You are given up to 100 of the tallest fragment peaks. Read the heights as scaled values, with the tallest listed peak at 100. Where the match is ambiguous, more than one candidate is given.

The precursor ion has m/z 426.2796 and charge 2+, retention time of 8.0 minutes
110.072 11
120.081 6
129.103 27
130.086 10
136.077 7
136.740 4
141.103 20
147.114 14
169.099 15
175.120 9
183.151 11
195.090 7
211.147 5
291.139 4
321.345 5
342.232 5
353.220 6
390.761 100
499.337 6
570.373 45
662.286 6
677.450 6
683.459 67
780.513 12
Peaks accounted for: y1 (147.11), y4 (499.34), y5 (570.37), y6 (683.46), y6++ (342.23), y7 (780.51), y7++ (390.76), b2 (169.10), b4 (353.22), y1-H2O (129.10), y1-NH3 (130.09), a2 (141.10), PL-CO internal (183.15), PL internal (211.15)
Candidate peptides:
1. APLARPVK (near certain, 99%)
Elemental formula: C39H70N12O9 | Share of listed intensity explained: 84% | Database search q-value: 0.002 | Source protein: S8 family serine peptidase (GFC01_17090, A0A6N7IVK6) | Neutral mass: 850.545 Da | Peptide ends: one end was not made by the enzyme | Order not fixed by the main ion series: R5-V7

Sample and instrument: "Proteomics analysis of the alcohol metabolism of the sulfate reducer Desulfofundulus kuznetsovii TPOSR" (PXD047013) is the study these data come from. Material from Desulfofundulus sp. TPOSR was analysed. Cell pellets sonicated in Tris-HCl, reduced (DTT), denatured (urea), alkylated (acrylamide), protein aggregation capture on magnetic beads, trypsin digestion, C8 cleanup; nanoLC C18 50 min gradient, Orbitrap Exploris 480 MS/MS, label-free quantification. Recorded for this sample: strain: TPOSR (DSM 110707); genome: GCF_011393055.1; material: cells; treatment: methanol (20 mM) as electron donor; time: mid-exponential phase. Digestion was done with trypsin. The instrument in this experiment was Orbitrap Exploris 480; ions were fragmented by HCD.